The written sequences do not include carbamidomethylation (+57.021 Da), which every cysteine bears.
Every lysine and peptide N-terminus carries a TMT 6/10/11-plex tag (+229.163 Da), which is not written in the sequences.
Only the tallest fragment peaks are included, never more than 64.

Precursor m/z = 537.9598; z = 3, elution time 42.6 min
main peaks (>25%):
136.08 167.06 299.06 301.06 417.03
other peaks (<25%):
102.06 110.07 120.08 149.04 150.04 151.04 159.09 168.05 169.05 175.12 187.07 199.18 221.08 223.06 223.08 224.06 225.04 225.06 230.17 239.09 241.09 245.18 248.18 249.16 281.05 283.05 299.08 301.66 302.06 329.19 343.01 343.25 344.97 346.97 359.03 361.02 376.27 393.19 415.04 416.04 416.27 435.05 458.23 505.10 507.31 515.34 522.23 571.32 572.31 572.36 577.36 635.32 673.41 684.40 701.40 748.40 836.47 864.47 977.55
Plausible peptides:
#1 SVVGEYILEM(+15.99)AR	0.99
Modifications: oxidation on M10; Chemical formula: C68[13C]4H119N16[15N]O22S; Calculated mass: 1610.8541 Da; Precursor error: +2.2 ppm; Backbone bonds with an ion: 9 of 11; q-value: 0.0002
Assignments:
- 136.08: imm Y
- 701.40: b5
- 635.32: y5
- 864.47: b6
- 571.32: y5-CH4SO
- 522.23: y4
- 458.23: y4-CH4SO
- 175.12: y1
- 416.27: b2
- 572.36: b4
- 515.34: b3
- 230.17: cleaved tag
- 684.40: y6-CH4SO
- 102.06: imm E
- 393.19: y3
- 836.47: a6
- 673.41: a5
- 329.19: y3-CH4SO
- 748.40: y6
- 977.55: b7

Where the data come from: The biological material was derived from Oceanidesulfovibrio marinus. Proteins were cut into peptides with trypsin. Spectra from Q Exactive Plus, fragmentation method HCD.